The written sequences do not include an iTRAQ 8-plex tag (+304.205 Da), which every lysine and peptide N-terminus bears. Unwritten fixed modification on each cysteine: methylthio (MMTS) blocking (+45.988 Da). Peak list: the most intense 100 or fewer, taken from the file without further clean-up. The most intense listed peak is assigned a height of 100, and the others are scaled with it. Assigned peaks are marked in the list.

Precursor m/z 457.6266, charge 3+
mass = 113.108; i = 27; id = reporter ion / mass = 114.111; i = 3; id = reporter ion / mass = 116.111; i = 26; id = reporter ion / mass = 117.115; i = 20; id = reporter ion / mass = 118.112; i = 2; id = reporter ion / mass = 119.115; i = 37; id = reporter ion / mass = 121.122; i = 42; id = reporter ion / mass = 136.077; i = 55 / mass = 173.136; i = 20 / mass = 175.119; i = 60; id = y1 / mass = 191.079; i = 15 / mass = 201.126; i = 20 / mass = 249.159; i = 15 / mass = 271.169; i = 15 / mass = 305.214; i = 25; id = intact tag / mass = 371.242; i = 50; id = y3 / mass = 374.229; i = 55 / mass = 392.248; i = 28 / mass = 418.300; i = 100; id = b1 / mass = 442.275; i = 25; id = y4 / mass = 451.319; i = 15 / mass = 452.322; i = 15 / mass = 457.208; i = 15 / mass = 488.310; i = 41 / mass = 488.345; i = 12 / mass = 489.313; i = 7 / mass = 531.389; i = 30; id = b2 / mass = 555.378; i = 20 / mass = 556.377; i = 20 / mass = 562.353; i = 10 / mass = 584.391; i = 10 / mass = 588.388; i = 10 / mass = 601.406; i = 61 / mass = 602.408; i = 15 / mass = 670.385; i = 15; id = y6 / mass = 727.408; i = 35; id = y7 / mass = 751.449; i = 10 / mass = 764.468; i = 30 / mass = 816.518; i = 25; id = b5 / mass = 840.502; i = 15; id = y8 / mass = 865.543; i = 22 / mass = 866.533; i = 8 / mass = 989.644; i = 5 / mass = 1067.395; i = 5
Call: LLLGDLAPVR
Match confidence: 0.99
PTMs: only the fixed ones
Formula: C56[13C]7H111N16[15N]O16
Precursor error: -1.5 ppm
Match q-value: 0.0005
Taxon: Homo sapiens
Neutral mass: 1369.858 Da

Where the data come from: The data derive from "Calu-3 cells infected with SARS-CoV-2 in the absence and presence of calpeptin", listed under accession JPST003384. The sample was sourced from Homo sapiens. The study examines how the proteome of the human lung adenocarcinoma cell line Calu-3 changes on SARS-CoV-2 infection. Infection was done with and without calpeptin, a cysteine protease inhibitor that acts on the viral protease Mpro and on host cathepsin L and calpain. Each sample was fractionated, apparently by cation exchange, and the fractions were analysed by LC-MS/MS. Sample conditions: strain: Calu-3; material: cells. Enzyme used for proteolysis: trypsin. Instrument of acquisition: TripleTOF 5600.